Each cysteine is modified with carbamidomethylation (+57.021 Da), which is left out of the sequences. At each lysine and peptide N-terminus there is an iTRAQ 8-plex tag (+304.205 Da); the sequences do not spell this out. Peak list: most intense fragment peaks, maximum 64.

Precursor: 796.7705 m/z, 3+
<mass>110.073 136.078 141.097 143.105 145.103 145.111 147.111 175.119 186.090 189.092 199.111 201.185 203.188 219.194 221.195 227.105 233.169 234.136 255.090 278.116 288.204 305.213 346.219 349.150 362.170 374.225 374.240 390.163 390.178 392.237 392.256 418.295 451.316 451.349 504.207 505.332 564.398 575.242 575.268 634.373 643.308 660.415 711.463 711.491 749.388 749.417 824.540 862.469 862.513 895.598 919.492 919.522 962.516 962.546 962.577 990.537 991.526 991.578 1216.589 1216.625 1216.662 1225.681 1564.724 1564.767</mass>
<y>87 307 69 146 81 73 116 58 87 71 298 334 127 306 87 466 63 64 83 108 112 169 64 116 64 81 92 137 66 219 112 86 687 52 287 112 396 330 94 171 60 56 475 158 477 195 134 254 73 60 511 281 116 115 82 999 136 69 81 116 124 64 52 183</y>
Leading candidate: SLEDLGAPEYNAIFLK (almost certain)
Monoisotopic mass: 2387.3198 Da
Share of listed intensity explained: 55%
Bonds covered: 13 of 15
Ions assigned:
immonium Y	136.078
tag ion	305.213
internal YNA	349.150
internal IFL	374.240
internal PEY	390.163
b1	392.237
y1	451.316
internal PEYN	504.207
b2	505.332
y2	564.398
internal PEYNA	575.242
b3	634.373
y3	711.463
b4	749.388
y4	824.540
b5	862.469
y5	895.598
b6	919.492
b7	990.537
b9	1216.625
b12	1564.767

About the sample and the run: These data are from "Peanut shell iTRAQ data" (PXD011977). This one is from Arachis hypogaea. Conditions of this sample: run type: fraction series; material: shell; extract: high-pH reversed-phase peptide fraction; itraq channels: mixed treatment conditions. Enzyme used for proteolysis: trypsin. Acquisition was done on TripleTOF 5600.